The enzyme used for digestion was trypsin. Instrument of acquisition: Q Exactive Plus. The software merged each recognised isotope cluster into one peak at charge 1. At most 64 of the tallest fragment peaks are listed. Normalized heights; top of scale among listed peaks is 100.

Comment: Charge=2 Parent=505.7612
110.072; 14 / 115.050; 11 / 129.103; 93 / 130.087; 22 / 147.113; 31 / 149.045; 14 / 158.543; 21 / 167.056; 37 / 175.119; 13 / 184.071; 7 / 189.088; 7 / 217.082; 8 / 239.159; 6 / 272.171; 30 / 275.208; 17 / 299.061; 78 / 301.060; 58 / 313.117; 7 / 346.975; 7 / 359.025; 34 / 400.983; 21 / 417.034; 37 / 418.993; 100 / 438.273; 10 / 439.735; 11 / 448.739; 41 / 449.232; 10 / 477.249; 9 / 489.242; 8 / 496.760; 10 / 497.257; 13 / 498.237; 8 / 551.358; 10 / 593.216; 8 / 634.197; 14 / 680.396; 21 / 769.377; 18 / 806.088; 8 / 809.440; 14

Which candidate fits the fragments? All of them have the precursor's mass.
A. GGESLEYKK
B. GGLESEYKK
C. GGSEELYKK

Candidate C.

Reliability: very strong, 99%
Ion assignments:
ion	m/z
y1-H2O	129.103
y7++	448.739
y1	147.113
y1-NH3	130.087
y5	680.396
y2	275.208
y6	809.440
y7-H2O++	439.735
b2	115.050
precursor-H2O++	496.760
y3	438.273
y4	551.358
y8++	477.249
b3-H2O	184.071
b4-H2O	313.117